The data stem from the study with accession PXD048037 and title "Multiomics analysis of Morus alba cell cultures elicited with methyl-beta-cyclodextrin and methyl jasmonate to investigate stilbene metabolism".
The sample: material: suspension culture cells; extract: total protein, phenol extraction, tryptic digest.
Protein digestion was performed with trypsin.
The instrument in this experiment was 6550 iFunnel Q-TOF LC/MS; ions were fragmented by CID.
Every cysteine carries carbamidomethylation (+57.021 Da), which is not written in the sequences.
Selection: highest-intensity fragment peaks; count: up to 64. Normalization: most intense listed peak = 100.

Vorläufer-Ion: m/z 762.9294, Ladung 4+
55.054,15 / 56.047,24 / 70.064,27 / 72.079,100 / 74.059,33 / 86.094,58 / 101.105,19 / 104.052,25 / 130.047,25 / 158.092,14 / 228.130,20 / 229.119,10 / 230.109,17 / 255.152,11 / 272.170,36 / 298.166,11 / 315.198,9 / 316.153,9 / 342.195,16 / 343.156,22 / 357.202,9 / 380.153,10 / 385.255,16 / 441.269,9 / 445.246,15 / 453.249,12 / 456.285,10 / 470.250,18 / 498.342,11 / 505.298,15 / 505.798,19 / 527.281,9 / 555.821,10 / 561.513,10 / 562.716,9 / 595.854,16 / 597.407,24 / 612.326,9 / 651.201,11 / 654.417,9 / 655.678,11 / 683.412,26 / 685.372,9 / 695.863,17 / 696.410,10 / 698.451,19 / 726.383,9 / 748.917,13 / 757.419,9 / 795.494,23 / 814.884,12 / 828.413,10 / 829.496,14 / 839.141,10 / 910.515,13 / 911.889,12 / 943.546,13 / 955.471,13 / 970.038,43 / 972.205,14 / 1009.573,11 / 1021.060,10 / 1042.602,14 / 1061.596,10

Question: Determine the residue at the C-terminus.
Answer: That is arginine (R).

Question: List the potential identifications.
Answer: VQDLLLLDVTPLSQGLETAGGVMTVLIPR
Confidence: high

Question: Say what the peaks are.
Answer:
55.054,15 [unassigned] / 56.047,24 [unassigned] / 70.064,27 [immonium P] / 72.079,100 [immonium V] / 74.059,33 [immonium T] / 86.094,58 [immonium L/I] / 101.105,19 [unassigned] / 104.052,25 [immonium M] / 130.047,25 [unassigned] / 158.092,14 [y1-NH3+] / 228.130,20 [b2+] / 229.119,10 [int DL] / 230.109,17 [unassigned] / 255.152,11 [unassigned] / 272.170,36 [y2+] / 298.166,11 [unassigned] / 315.198,9 [unassigned] / 316.153,9 [unassigned] / 342.195,16 [unassigned] / 343.156,22 [b3+] / 357.202,9 [unassigned] / 380.153,10 [unassigned] / 385.255,16 [y3+] / 441.269,9 [int LLDV] / 445.246,15 [int MTVL] / 453.249,12 [unassigned] / 456.285,10 [unassigned] / 470.250,18 [unassigned] / 498.342,11 [y4+] / 505.298,15 [unassigned] / 505.798,19 [unassigned] / 527.281,9 [unassigned] / 555.821,10 [unassigned] / 561.513,10 [unassigned] / 562.716,9 [unassigned] / 595.854,16 [unassigned] / 597.407,24 [y5+] / 612.326,9 [unassigned] / 651.201,11 [unassigned] / 654.417,9 [unassigned] / 655.678,11 [unassigned] / 683.412,26 [unassigned] / 685.372,9 [unassigned] / 695.863,17 [unassigned] / 696.410,10 [unassigned] / 698.451,19 [y6+] / 726.383,9 [unassigned] / 748.917,13 [y15-NH3++] / 757.419,9 [y15++] / 795.494,23 [b7+] / 814.884,12 [unassigned] / 828.413,10 [unassigned] / 829.496,14 [y7+] / 839.141,10 [unassigned] / 910.515,13 [b8+] / 911.889,12 [unassigned] / 943.546,13 [unassigned] / 955.471,13 [unassigned] / 970.038,43 [y19++] / 972.205,14 [unassigned] / 1009.573,11 [b9+] / 1021.060,10 [unassigned] / 1042.602,14 [y10+] / 1061.596,10 [y21-NH3++]

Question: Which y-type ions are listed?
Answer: y2, y3, y4, y5, y6, y7, y10, y15 and y19.

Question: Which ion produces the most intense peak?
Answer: Peak at m/z 72.079, assigned immonium V: the immonium ion of valine.

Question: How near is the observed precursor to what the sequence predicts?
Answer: A theoretical m/z of 762.9308 puts the error at -1.8 ppm.